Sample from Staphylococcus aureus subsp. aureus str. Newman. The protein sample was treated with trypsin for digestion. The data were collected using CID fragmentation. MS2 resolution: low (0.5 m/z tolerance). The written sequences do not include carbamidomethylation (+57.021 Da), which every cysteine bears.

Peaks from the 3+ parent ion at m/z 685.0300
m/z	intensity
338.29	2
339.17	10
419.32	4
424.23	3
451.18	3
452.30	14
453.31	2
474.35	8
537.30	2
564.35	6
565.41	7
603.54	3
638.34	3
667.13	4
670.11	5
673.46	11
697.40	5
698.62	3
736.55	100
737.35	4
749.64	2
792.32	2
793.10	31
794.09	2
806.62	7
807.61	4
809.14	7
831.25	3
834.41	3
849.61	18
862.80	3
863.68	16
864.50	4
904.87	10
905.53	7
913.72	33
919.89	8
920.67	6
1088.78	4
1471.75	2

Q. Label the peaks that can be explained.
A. 419.32: y3+, 697.40: y5+, 834.41: y6+, 474.35: y7++, 638.34: y10++, 1471.75: y12+, 736.55: y12++, 793.10: y13++, 849.61: y14++, 913.72: y15++, 338.29: b3-H2O+, 339.17: b3-NH3+, 451.18: b4-H2O+, 452.30: b4-NH3+, 564.35: b5-H2O+, 565.41: b5-NH3+, 904.87: y15-H2O++ or y15-NH3++, 453.31: b4-NH3+ isotope

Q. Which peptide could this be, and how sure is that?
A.
  QVQIIPVNVDLHYDYAR[Label:13C(6)15N(4)] - 0.99

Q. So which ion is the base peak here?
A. The annotation at m/z 736.55 is y12++, which stands for the last 12 residues (PVNVDLHYDYAR), charge 2+.